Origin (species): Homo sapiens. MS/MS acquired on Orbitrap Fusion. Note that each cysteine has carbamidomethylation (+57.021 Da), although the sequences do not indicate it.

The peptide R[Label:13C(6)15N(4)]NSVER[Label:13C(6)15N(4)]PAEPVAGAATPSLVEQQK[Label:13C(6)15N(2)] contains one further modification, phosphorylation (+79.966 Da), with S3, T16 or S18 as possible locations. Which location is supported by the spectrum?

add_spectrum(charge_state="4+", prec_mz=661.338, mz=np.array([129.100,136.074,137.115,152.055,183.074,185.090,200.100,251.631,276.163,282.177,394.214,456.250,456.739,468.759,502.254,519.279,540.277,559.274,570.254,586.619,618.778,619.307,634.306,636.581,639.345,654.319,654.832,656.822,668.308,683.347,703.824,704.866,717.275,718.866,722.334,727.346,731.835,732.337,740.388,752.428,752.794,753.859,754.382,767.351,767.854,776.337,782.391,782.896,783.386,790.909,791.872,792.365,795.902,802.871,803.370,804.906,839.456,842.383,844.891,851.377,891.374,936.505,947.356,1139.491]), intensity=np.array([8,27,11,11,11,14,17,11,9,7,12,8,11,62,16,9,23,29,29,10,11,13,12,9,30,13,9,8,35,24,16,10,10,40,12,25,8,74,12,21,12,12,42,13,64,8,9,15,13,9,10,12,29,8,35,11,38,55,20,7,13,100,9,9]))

When tested against b11^2+ at 668.308, b13^2+ at 732.337 and b14^2+ at 767.854, the placement at S3 holds and the placement at T16 does not. Compatible with b13^2+ at 732.337, b14^2+ at 767.854 and y8 at 936.505: S3. Not compatible: S18. The position is S3, as in R[Label:13C(6)15N(4)]NS[Phospho]VER[Label:13C(6)15N(4)]PAEPVAGAATPSLVEQQK[Label:13C(6)15N(2)].

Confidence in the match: 99%
Marked peaks:
540.277 y4
639.345 y5
752.428 y6
839.456 y7
936.505 y8
468.759 y8^2+
519.279 y9^2+
1139.491 b9
570.254 b9^2+
618.778 b10^2+
668.308 b11^2+
703.824 b12^2+
732.337 b13^2+
767.854 b14^2+
803.370 b15^2+
137.115 y1-H2O
394.214 y3-NH3
456.739 b8-H3PO4^2+
654.832 b12-H3PO4^2+
683.347 b13-H3PO4^2+
718.866 b14-H3PO4^2+
754.382 b15-H3PO4^2+
804.906 b16-H3PO4^2+
844.891 b16-H2O^2+
656.822 parent-H2O^4+
185.090 PS internal
200.100 AGA internal